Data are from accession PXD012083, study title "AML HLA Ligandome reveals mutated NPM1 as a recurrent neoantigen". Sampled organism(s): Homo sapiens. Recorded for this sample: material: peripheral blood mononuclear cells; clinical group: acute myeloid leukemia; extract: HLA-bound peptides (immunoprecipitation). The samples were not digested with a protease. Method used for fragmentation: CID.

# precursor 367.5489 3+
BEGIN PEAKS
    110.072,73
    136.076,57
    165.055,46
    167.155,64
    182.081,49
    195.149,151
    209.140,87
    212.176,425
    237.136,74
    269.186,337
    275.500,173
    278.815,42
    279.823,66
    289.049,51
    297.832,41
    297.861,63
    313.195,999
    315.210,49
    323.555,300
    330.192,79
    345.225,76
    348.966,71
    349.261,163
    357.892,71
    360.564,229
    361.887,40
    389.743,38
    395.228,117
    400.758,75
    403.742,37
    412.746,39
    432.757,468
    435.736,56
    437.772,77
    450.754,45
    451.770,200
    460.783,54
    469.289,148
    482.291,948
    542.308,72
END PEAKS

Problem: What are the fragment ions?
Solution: 182.081 -> y1, 432.757 -> y7^2, 482.291 -> y8^2, 237.136 -> b2, 403.742 -> b7^2, 395.228 -> b7-NH3^2, 451.770 -> b8-NH3^2, 209.140 -> a2, 110.072 -> H immonium, 136.076 -> Y immonium

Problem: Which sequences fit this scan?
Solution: HVSRVRALY 0.99

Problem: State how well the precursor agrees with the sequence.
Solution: The deviation from the calculated m/z of 367.5490 is -0.2 ppm.

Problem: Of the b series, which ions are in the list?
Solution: b2 and b7.

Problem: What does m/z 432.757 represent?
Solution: That peak, m/z 432.757, is y7^2: the last 7 residues (SRVRALY), charge 2+.

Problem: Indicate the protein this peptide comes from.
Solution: Succinate dehydrogenase assembly factor 3, mitochondrial (SDHAF3, Q9NRP4), residues 5 to 13.